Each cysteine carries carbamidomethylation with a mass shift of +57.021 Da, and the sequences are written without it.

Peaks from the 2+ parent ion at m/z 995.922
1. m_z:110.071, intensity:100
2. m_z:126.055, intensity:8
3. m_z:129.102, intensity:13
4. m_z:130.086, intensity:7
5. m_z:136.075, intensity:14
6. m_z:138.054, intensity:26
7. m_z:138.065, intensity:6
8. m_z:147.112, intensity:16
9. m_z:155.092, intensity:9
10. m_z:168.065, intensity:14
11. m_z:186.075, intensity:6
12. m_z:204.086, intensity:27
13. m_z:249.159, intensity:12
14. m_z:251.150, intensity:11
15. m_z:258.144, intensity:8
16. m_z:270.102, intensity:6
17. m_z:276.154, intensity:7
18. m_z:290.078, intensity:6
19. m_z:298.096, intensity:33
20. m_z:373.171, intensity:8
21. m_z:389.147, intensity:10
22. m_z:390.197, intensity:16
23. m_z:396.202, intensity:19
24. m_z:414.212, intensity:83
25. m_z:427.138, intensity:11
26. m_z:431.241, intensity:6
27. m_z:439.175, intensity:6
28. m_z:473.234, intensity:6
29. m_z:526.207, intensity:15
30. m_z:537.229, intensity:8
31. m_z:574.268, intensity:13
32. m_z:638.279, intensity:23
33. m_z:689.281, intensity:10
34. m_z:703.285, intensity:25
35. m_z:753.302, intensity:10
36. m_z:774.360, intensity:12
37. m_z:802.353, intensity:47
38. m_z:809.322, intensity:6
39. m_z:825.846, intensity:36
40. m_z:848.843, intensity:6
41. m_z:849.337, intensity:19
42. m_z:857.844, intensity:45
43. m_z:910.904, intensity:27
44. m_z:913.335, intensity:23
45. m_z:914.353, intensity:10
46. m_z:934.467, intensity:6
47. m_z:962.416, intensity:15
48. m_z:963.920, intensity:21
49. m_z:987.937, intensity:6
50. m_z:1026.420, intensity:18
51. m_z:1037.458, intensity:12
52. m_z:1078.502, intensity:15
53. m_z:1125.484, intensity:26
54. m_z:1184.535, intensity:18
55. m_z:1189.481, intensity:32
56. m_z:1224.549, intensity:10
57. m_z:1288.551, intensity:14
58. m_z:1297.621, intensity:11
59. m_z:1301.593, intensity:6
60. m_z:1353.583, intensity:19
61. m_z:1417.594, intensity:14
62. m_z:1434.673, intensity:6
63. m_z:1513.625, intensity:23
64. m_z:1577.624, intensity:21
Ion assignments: 147.11 -> y1 +K, 276.15 -> y2 +E, 390.20 -> y3 +N, 537.23 -> y4 +M[Oxidation], 638.28 -> y5 +T, 753.30 -> y6 +D, 913.34 -> y7 +C, 1026.42 -> y8 +L, 1189.48 -> y9 +Y, 1288.55 -> y10 +V, 1417.59 -> y11 +E, 1577.62 -> y12 +C, 857.84 -> y13²⁺ +H, 414.21 -> b3 +YLH, 703.29 -> b5 +CE, 802.35 -> b6 +V, 1078.50 -> b8 +YL, 129.10 -> y1-H2O, 130.09 -> y1-NH3, 258.14 -> y2-H2O, 373.17 -> y3-NH3, 473.23 -> y4-CH4SO, 962.42 -> y8-CH4SO, 1125.48 -> y9-CH4SO, 1224.55 -> y10-CH4SO, 1513.63 -> y12-CH4SO, 825.85 -> y13-CH4SO²⁺, 848.84 -> y13-H2O²⁺, 396.20 -> b3-H2O, 849.34 -> b13-H2O²⁺, 914.35 -> b14-NH3²⁺, 249.16 -> a2, 774.36 -> a6, 963.92 -> precursor-CH4SO²⁺, 251.15 -> int. LH, 270.10 -> int. HC-CO, 290.08 -> int. CE, 298.10 -> int. HC, 389.15 -> int. CEV, 427.14 -> int. HCE, 526.21 -> int. HCEV, 110.07 -> Imm-H, 136.08 -> Imm-Y
Putative peptide: YLHCEVYLCDTM[Oxidation]NEK
Reliability: confident
Alternative assignments: n/a
Elemental formula: C84H127N21O29S3
Backbone bonds with an ion: 13 of 14
Protein: Uromodulin (UMOD, P07911)
Residues: 563-577
Measured neutral mass: 1989.829 Da
Residues whose order the peaks leave open: Y1-L2

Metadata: The biological source of the sample is Homo sapiens. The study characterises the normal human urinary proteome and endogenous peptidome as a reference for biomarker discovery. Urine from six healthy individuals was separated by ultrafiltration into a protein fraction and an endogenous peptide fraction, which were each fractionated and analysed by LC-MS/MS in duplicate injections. Precursors were fragmented using HCD.